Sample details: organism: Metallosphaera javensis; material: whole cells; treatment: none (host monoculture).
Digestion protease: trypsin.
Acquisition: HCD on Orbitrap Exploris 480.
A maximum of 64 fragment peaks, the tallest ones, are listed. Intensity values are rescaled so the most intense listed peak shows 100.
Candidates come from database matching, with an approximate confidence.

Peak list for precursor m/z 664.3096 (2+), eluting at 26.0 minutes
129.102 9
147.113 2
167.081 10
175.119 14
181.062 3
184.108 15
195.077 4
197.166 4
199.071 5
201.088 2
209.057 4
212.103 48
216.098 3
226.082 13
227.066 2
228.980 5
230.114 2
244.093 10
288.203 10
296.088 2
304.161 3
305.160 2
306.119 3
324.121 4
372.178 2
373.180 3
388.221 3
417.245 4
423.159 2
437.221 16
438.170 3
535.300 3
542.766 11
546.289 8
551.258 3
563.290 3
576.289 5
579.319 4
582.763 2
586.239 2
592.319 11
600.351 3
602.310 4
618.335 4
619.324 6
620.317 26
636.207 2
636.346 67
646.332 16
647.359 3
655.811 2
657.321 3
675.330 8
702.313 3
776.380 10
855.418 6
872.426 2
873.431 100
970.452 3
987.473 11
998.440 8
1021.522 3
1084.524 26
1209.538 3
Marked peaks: 175.119 = y1 +R, 288.203 = y2 +I, 417.245 = y3 +E, 546.289 = y4 +E, 675.330 = y5 +E, 776.380 = y6 +T, 873.431 = y7 +P, 437.221 = y7^2, 987.473 = y8 +N, 1084.524 = y9 +P, 542.766 = y9^2, 244.093 = b2 +EN, 657.321 = y5-H2O, 855.418 = y7-H2O, 970.452 = y8-NH3, 226.082 = b2-H2O, 227.066 = b2-NH3, 324.121 = b3-NH3, 216.098 = a2, 184.108 = internal NP-CO, 212.103 = internal NP, 372.178 = internal EEI, 586.239 = internal PTEEE
Best match: ENPNPTEEEIR
Certainty: 0.99
Other candidates: nothing close
Mods: none; Chemical formula: C54H86N16O23; Mass error: -0.4 ppm; Observed mass: 1326.605 Da; Residues whose order the peaks leave open: E1-N2